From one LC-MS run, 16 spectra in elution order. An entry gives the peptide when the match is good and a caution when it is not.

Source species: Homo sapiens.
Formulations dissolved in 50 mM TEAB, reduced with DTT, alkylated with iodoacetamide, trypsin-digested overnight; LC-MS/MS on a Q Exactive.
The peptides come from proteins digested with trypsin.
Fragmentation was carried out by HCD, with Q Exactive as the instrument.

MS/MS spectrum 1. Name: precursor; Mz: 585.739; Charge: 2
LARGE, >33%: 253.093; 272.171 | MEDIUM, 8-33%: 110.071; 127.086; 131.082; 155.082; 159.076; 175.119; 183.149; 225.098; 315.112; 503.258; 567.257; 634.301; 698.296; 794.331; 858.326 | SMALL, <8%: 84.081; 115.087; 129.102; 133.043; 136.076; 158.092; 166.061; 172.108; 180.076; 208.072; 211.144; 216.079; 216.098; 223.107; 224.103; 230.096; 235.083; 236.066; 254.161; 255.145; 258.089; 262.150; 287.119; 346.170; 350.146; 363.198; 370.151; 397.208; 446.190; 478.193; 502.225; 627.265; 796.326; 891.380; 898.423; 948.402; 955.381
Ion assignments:
175.119 → y(1) +R
262.150 → y(2) +S
363.198 → y(3) +T
567.257 → y(5) +GM[Oxidation]
698.296 → y(6) +M
858.326 → y(7) +C[Carbamidomethyl]
955.381 → y(8) +P
478.193 → y(8) 2+
159.076 → b(2) +SA
216.098 → b(3) +G
158.092 → y(1)-NH3
346.170 → y(3)-NH3
503.258 → y(5)-CH4SO
634.301 → y(6)-CH4SO
794.331 → y(7)-CH4SO
891.380 → y(8)-CH4SO
948.402 → y(9)-CH4SO
131.082 → a(2)
315.112 → GPC[Carbamidomethyl] internal
133.043 → Imm-C(cam)
Putative IDs:
1. SAGPC[Carbamidomethyl]MGM[Oxidation]TSR, 98%
Protein match: Protein AMBP (AMBP, P02760)
Taxon: Homo sapiens

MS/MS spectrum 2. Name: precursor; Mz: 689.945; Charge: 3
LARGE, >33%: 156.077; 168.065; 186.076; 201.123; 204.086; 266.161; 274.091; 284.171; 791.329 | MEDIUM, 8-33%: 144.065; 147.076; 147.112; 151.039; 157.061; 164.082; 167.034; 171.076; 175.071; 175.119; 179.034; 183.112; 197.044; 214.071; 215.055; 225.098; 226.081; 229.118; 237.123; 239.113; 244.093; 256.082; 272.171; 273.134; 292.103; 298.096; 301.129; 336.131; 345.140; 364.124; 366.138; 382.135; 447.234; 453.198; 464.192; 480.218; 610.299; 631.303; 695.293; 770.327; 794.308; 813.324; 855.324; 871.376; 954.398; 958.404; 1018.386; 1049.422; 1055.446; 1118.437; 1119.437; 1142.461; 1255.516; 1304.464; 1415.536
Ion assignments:
147.112 → y(1) +K
284.171 → y(2) +H
447.234 → y(3) +Y
610.299 → y(4) +Y
770.327 → y(5) +C[Carbamidomethyl]
871.376 → y(6) +T
958.404 → y(7) +S
1118.437 → y(8) +C[Carbamidomethyl]
1415.536 → y(10) +C[Carbamidomethyl]H
794.308 → y(12) 2+ +TA
229.118 → b(2) +VE
480.218 → b(4) +NH
266.161 → y(2)-H2O
201.123 → a(2)
464.192 → YYH internal
1119.437 → y(8) iso1
Putative IDs:
1. VENHTAC[Carbamidomethyl]HC[Carbamidomethyl]STC[Carbamidomethyl]YYHK isolated at M+1, 70%
2. VEN[Deamidated]HTAC[Carbamidomethyl]HC[Carbamidomethyl]STC[Carbamidomethyl]YYHK, 30%
Protein match: Glycoprotein hormones alpha chain (CGA, P01215)
Taxon: Homo sapiens

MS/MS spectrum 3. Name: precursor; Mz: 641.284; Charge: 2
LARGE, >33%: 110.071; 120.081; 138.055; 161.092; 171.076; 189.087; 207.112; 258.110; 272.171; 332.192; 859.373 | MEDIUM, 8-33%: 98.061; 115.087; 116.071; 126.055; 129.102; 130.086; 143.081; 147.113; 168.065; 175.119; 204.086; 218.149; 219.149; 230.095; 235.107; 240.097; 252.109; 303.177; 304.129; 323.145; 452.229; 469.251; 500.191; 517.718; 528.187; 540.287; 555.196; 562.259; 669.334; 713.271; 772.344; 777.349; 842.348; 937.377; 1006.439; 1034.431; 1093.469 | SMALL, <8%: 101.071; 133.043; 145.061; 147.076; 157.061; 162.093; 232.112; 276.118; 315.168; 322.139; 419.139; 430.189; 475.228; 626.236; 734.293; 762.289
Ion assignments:
147.113 → y(1) +K
218.149 → y(2) +A
332.192 → y(3) +N
469.251 → y(4) +H
540.287 → y(5) +A
669.334 → y(6) +E
772.344 → y(7) +C
859.373 → y(8) +S
430.189 → y(8) 2+
1006.439 → y(9) +F
1093.469 → y(10) +S
189.087 → b(2) +TS
276.118 → b(3) +S
129.102 → y(1)-H2O
130.086 → y(1)-NH3
315.168 → y(3)-NH3
842.348 → y(8)-NH3
171.076 → b(2)-H2O
258.110 → b(3)-H2O
161.092 → a(2)
207.112 → SF-CO internal
235.107 → SF internal
252.109 → HN internal
304.129 → SSF-H2O internal
322.139 → SSF internal
323.145 → AHN internal
110.071 → Imm-H
120.081 → Imm-F
Putative IDs:
1. TSSFSCEAHNAK, 99%
Protein match: Tyrosine-protein kinase receptor UFO (AXL, P30530)
Taxon: Homo sapiens

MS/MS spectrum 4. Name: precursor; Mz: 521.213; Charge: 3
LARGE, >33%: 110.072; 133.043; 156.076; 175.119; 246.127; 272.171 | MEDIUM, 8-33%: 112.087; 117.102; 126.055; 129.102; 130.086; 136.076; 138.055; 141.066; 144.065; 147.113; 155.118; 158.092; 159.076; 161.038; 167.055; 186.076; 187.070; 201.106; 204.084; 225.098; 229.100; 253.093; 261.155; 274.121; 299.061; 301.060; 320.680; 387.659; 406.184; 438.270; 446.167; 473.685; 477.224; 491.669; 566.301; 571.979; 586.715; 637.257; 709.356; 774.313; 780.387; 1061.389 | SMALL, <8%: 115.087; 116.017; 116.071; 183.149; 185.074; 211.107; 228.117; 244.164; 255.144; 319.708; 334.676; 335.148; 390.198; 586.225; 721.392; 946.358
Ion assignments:
175.119 → y(1) +R
335.148 → y(2) +C[Carbamidomethyl]
406.184 → y(3) +A
477.224 → y(4) +A
637.257 → y(5) +C[Carbamidomethyl]
774.313 → y(6) +H
387.659 → y(6) 2+
946.358 → y(8) +GD
473.685 → y(8) 2+
1061.389 → y(9) +D
274.121 → b(2) +C[Carbamidomethyl]I
158.092 → y(1)-NH3
586.225 → y(10)-H2O 2+
586.715 → y(10)-NH3 2+
133.043 → a(1)
246.127 → a(2)
225.098 → DH-CO internal
253.093 → DH internal
110.072 → Imm-H
112.087 → Imm-R-NH3
Putative IDs:
1. C[Carbamidomethyl]IVQDGDHC[Carbamidomethyl]AAC[Carbamidomethyl]R, 99%
Protein match: Tumor necrosis factor receptor superfamily member 14 (TNFRSF14, Q92956)
Taxon: Homo sapiens

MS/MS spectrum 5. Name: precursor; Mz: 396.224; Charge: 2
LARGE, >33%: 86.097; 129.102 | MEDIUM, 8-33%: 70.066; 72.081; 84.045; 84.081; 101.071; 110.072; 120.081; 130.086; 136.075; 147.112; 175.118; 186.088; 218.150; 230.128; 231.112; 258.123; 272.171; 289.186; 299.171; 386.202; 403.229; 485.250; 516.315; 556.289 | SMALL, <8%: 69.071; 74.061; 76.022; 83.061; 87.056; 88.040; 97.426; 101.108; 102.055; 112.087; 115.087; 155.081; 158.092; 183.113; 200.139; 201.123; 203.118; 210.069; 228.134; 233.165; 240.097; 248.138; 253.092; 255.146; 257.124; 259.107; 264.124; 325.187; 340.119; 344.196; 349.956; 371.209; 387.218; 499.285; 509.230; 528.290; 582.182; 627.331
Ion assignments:
147.112 → y(1) +K
218.150 → y(2) +A
289.186 → y(3) +A
403.229 → y(4) +N
516.315 → y(5) +I
129.102 → y(1)-H2O
130.086 → y(1)-NH3
200.139 → y(2)-H2O
201.123 → y(2)-NH3
386.202 → y(4)-NH3
499.285 → y(5)-NH3
258.123 → b(2)-H2O
259.107 → b(2)-NH3
371.209 → b(3)-H2O
485.250 → b(4)-H2O
556.289 → b(5)-H2O
101.071 → a(1)
248.138 → a(2)
387.218 → precursor-H2O 2+
158.092 → NA-CO internal
186.088 → NA internal
228.134 → IN internal
257.124 → NAA internal
299.171 → INA internal
84.045 → Imm-Q-NH3
84.081 → Imm-K-NH3
86.097 → Imm-L/I
87.056 → Imm-N
101.108 → Imm-K
120.081 → Imm-F
Putative IDs:
1. QFINAAK, 99%

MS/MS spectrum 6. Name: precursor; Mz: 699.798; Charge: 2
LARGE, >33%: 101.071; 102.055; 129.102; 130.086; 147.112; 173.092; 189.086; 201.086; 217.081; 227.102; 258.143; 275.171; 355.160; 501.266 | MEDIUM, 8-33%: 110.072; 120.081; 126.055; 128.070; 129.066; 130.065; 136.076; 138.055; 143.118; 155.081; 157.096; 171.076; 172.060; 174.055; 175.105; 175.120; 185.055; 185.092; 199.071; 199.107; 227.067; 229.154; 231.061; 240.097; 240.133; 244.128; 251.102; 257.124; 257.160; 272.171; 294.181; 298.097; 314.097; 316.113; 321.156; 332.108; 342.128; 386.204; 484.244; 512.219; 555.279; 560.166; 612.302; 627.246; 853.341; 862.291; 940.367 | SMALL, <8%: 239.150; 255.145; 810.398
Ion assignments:
147.112 → y(1) +K
294.181 → y(2) +F
512.219 → y(4) +CD
627.246 → y(5) +D
853.341 → y(7) +PE
940.367 → y(8) +S
129.102 → y(1)-H2O
130.086 → y(1)-NH3
185.092 → b(2)-H2O
175.105 → a(2)
101.071 → Imm-Q
102.055 → Imm-E
120.081 → Imm-F
Putative IDs:
1. TTQQSPEDCDFK, 85%
Protein match: Cathelicidin antimicrobial peptide (CAMP, P49913)
Taxon: Homo sapiens

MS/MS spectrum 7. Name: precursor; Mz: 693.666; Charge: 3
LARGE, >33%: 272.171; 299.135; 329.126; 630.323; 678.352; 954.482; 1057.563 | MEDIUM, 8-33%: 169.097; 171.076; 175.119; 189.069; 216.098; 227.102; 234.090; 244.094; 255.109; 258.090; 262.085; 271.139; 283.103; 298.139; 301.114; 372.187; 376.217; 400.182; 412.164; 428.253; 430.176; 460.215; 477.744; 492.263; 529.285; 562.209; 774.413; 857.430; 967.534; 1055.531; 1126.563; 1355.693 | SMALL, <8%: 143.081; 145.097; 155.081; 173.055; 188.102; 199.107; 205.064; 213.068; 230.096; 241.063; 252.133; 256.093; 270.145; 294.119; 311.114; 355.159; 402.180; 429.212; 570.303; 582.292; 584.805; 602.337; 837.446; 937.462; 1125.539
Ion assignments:
175.119 → y(1) +R
857.430 → y(8)
429.212 → y(8) 2+
954.482 → y(9) +P
477.744 → y(9) 2+
1055.531 → y(10) +T
1126.563 → y(11) +A
937.462 → y(9)-NH3
252.133 → PAT-H2O internal
270.145 → PAT internal
329.126 → C[Carbamidomethyl]PA internal
430.176 → C[Carbamidomethyl]PAT internal
Putative IDs:
1. PQC[Carbamidomethyl]PGRC[Carbamidomethyl]PATPPTC[Carbamidomethyl]APGVR, 85%
Protein match: CCN family member 3 (CCN3, P48745)
Taxon: Homo sapiens

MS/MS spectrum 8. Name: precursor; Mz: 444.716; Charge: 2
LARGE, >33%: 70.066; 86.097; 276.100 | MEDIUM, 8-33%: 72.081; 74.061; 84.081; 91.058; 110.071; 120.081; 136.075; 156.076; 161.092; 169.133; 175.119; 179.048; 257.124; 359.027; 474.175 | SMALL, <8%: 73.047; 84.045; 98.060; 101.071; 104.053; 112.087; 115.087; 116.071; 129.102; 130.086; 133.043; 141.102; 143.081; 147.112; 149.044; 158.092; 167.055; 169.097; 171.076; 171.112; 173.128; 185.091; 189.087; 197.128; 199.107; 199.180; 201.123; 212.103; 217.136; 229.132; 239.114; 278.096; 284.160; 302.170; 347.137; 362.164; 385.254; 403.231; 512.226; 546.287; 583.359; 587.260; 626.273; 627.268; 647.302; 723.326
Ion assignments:
156.076 → y(1) +H
257.124 → y(2) +T
474.175 → y(4) +GC[Carbamidomethyl]
587.260 → y(5) +L
189.087 → b(2) +TS
302.170 → b(3) +L
239.114 → y(2)-H2O
171.076 → b(2)-H2O
284.160 → b(3)-H2O
74.061 → a(1)
161.092 → a(2)
86.097 → Imm-L/I
110.071 → Imm-H
133.043 → Imm-C(cam)
Putative IDs:
1. TSLLGC[Carbamidomethyl]TH, 70%

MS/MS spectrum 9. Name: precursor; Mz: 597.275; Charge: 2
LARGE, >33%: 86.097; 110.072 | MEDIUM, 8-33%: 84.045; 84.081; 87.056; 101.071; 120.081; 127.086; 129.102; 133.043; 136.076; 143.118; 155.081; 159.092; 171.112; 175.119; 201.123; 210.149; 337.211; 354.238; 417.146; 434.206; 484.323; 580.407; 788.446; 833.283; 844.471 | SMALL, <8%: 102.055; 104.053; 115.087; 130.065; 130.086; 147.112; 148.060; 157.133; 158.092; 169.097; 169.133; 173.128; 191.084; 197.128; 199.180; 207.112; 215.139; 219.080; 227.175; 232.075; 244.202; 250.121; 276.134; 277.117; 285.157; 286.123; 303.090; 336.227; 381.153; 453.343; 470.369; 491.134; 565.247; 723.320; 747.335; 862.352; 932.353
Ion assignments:
147.112 → y(1) +K
250.121 → y(2) +C
434.206 → y(4) +PS
565.247 → y(5) +M
723.320 → y(7) +SA
171.112 → b(2) +LG
285.157 → b(3) +N
129.102 → y(1)-H2O
130.086 → y(1)-NH3
143.118 → a(2)
84.081 → Imm-K-NH3
86.097 → Imm-L/I
87.056 → Imm-N
104.053 → Imm-M
159.092 → Imm-W
Putative IDs:
1. LGNWSAMPSCK, 90%
Protein match: Beta-2-glycoprotein 1 (APOH, P02749)
Taxon: Homo sapiens

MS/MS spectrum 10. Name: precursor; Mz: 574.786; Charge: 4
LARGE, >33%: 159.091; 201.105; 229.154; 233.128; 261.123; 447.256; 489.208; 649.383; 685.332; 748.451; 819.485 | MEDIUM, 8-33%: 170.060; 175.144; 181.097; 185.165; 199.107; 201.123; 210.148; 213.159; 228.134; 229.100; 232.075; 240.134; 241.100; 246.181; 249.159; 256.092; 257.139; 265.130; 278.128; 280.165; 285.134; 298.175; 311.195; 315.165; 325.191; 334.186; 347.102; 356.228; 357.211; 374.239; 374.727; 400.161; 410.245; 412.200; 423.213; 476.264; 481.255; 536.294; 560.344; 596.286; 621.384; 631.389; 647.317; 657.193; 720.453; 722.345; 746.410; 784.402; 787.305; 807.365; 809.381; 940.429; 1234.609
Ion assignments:
489.208 → y(4)
685.332 → y(6) +PV
784.402 → y(7) +V
423.213 → b(3) +ERH
536.294 → b(4) +I
649.383 → b(5) +I
325.191 → b(5) 2+
748.451 → b(6) +V
374.727 → b(6) 2+
819.485 → b(7) +A
410.245 → b(7) 2+
481.255 → b(8)-H2O 2+
1234.609 → b(11)-H2O
621.384 → a(5)
720.453 → a(6)
334.186 → PVH internal
347.102 → C[Carbamidomethyl]EG internal
400.161 → HFD internal
596.286 → PVHFD internal
Putative IDs:
1. ERHIIVAC[Carbamidomethyl]EGSPYVPVHFDA, 90%
Protein match: Ribonuclease pancreatic (RNASE1, P07998)
Taxon: Homo sapiens

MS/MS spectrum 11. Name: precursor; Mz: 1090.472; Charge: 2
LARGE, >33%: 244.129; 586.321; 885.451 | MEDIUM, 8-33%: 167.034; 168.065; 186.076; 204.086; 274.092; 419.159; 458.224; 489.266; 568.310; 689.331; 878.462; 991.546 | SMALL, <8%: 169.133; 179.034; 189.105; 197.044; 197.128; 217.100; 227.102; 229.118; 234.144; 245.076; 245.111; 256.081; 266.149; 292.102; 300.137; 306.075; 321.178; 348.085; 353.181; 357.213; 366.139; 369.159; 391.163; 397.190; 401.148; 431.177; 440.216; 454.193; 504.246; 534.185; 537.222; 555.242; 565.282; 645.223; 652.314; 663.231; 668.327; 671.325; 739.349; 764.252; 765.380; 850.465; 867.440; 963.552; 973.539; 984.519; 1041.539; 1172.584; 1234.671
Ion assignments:
234.144 → y(2) +SK
321.178 → y(3) +S
489.266 → y(5) +PA
586.321 → y(6) +P
689.331 → y(7) +C
885.451 → y(9) +PV
984.519 → y(10) +V
1041.539 → y(11) +G
1172.584 → y(12) +M
217.100 → b(2) +LC
419.159 → b(4) +SD
568.310 → y(6)-H2O
671.325 → y(7)-H2O
867.440 → y(9)-H2O
401.148 → b(4)-H2O
189.105 → a(2)
391.163 → a(4)
169.133 → VP-CO internal
197.128 → VP internal
229.118 → DI internal
245.076 → DE internal
266.149 → PPA internal
300.137 → PVC internal
306.075 → CSD internal
348.085 → DEC internal
353.181 → PPAS internal
369.159 → CPPA internal
397.190 → PVCP internal
431.177 → SDID internal
440.216 → PPASS internal
565.282 → PVCPPA internal
Putative IDs:
1. LCSDIDECEMGVPVCPPASSK, 99%
Protein match: Pro-epidermal growth factor (EGF, P01133)
Taxon: Homo sapiens

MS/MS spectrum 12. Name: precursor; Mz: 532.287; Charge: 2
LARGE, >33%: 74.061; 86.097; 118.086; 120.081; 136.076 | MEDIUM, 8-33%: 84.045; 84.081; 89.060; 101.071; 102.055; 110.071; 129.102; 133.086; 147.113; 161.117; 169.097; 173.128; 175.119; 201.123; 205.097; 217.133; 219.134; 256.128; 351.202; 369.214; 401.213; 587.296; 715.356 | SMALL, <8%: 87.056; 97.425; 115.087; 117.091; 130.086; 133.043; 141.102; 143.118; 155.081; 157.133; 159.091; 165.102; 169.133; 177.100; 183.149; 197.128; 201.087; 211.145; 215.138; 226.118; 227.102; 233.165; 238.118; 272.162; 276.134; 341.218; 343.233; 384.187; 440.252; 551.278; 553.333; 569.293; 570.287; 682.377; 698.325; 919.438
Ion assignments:
118.086 → y(1) +V
219.134 → y(2) +T
211.145 → b(2) +LP
369.214 → b(4) +AS
553.333 → b(6) +LA
682.377 → b(7) +E
201.123 → y(2)-H2O
351.202 → b(4)-H2O
183.149 → a(2)
341.218 → a(4)
238.118 → PAS-H2O internal
256.128 → PAS internal
272.162 → ASL internal
440.252 → PASLA internal
569.293 → PASLAE internal
74.061 → Imm-T
84.045 → Imm-E-H2O
86.097 → Imm-L/I
102.055 → Imm-E
136.076 → Imm-Y
Putative IDs:
1. LPASLAEYTV, 99%
Protein match: Vasorin (VASN, Q6EMK4)
Taxon: Homo sapiens

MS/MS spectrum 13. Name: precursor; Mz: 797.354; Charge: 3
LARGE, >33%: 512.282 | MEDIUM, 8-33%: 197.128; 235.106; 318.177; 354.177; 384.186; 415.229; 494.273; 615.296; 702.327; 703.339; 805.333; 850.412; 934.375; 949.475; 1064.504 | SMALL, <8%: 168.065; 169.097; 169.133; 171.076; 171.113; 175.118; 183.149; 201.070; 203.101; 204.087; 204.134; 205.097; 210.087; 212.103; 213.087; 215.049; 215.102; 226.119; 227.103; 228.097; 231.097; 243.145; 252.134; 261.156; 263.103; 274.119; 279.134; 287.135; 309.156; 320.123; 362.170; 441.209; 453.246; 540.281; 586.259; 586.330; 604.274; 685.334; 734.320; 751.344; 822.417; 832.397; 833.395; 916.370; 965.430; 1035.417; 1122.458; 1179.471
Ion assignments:
204.134 → y(2) +GK
261.156 → y(3) +G
318.177 → y(4) +G
415.229 → y(5) +P
512.282 → y(6) +P
615.296 → y(7) +C
702.327 → y(8) +S
805.333 → y(9) +C
934.375 → y(10) +E
1035.417 → y(11) +T
1122.458 → y(12) +S
1179.471 → y(13) +G
197.128 → b(2) +VP
453.246 → b(5) +AGQ
540.281 → b(6) +S
703.339 → b(7) +Y
850.412 → b(8) +F
949.475 → b(9) +V
1064.504 → b(10) +D
243.145 → y(3)-H2O
916.370 → y(10)-H2O
685.334 → b(7)-H2O
832.397 → b(8)-H2O
169.133 → a(2)
822.417 → a(8)
169.097 → PA internal
201.070 → CP internal
203.101 → TE-CO internal
205.097 → FG internal
212.103 → PGG internal
213.087 → TE-H2O internal
215.102 → VD internal
226.119 → PAG internal
231.097 → TE internal
235.106 → DF-CO internal
252.134 → PPG internal
263.103 → DF internal
309.156 → PPGG internal
320.123 → DFG internal
354.177 → PAGQ internal
362.170 → FVD internal
441.209 → PAGQS internal
604.274 → PAGQSY internal
Putative IDs:
1. VPAGQSYFVDFGSTECSCPPGGGK, 99%
Protein match: Fibulin-2 (FBLN2, P98095)
Taxon: Homo sapiens

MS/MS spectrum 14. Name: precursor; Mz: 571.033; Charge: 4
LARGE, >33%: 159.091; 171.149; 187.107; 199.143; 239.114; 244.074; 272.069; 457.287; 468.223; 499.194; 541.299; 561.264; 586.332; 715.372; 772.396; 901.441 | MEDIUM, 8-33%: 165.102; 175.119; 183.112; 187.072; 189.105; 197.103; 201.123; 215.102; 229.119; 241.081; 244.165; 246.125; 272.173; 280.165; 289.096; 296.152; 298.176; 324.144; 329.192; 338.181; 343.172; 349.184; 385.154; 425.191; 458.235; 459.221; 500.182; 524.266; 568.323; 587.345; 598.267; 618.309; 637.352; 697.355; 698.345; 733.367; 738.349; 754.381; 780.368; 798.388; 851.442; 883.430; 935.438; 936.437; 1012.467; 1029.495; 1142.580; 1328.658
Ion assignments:
244.165 → y(2) +PK
457.287 → y(4) +GR
586.332 → y(5) +E
715.372 → y(6) +E
772.396 → y(7) +G
901.441 → y(8) +E
1029.495 → y(9) +Q
1142.580 → y(10) +I
1328.658 → y(11) +W
733.367 → y(12) 2+ +H
289.096 → b(2) +QC[Carbamidomethyl]
568.323 → y(5)-H2O
697.355 → y(6)-H2O
698.345 → y(6)-NH3
349.184 → y(6)-H2O 2+
754.381 → y(7)-H2O
883.430 → y(8)-H2O
1012.467 → y(9)-NH3
272.069 → b(2)-NH3
385.154 → b(3)-NH3
499.194 → b(4)-H2O
500.182 → b(4)-NH3
598.267 → b(5)-H2O
798.388 → b(7)-H2O
935.438 → b(8)-H2O
468.223 → b(8)-H2O 2+
561.264 → b(9)-H2O 2+
171.149 → VV-CO internal
183.112 → VT-H2O internal
187.072 → EG internal
187.107 → DV-CO internal
199.143 → VV internal
201.123 → VT internal
215.102 → DV internal
229.119 → LD internal
239.114 → TH internal
296.152 → HW-CO internal
324.144 → HW internal
338.181 → VTH internal
343.172 → EGR internal
425.191 → THW internal
159.091 → Imm-W
936.437 → b(8)-H2O iso1
Putative IDs:
1. QC[Carbamidomethyl]LDVVTHWIQEGEEGRPK, 99%
Protein match: Urokinase plasminogen activator surface receptor (PLAUR, Q03405)
Taxon: Homo sapiens

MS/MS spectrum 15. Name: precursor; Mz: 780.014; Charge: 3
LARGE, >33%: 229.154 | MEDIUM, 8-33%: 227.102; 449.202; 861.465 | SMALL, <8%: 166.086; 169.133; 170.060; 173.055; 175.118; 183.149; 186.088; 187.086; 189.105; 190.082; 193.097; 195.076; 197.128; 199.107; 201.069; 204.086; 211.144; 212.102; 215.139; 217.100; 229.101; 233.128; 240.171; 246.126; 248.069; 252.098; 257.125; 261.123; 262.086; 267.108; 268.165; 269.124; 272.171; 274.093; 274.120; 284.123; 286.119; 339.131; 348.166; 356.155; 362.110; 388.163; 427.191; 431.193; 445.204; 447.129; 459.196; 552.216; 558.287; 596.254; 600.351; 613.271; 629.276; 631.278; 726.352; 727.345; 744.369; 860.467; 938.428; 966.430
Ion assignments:
229.154 → y(2) +PI
274.120 → b(2) +WS
459.196 → b(4) +GQ
631.278 → b(6) +TA
744.369 → b(7) +I
211.144 → y(2)-H2O
613.271 → b(6)-H2O
726.352 → b(7)-H2O
727.345 → b(7)-NH3
246.126 → a(2)
186.088 → GAG internal
268.165 → PGI internal
269.124 → NPG internal
356.155 → SNPG internal
362.110 → C[Carbamidomethyl]SN internal
447.129 → C[Carbamidomethyl]DNG internal
Putative IDs:
1. WSGQTAIC[Carbamidomethyl]DNGAGYC[Carbamidomethyl]SNPGIPI, 60%

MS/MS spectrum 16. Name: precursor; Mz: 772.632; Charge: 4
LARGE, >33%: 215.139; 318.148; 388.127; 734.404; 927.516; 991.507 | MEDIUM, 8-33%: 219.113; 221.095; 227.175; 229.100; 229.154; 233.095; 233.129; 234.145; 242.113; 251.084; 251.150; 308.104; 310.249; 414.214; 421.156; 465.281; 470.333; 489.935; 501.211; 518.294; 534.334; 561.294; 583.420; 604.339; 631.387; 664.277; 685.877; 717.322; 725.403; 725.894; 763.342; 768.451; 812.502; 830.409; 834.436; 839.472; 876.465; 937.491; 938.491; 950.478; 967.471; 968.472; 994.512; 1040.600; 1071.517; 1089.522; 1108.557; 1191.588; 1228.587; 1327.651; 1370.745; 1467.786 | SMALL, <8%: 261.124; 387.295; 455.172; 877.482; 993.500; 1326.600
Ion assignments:
234.145 → y(2) +SK
518.294 → y(5) +NGL
631.387 → y(6) +L
768.451 → y(7) +H
839.472 → y(8) +A
1370.745 → y(13)
685.877 → y(13) 2+
1467.786 → y(14) +P
734.404 → y(14) 2+
489.935 → y(14) 3+
834.436 → y(16) 2+ +PC
717.322 → b(7)
830.409 → b(8) +L
1089.522 → b(11) +TGT
725.403 → y(14)-H2O 2+
725.894 → y(14)-NH3 2+
1071.517 → b(11)-H2O
Putative IDs:
1. VKEACGELTGTVCEPCPPGTYIAHLNGLSK, 90%
Protein match: Tumor necrosis factor receptor superfamily member 14 (TNFRSF14, Q92956)
Taxon: Homo sapiens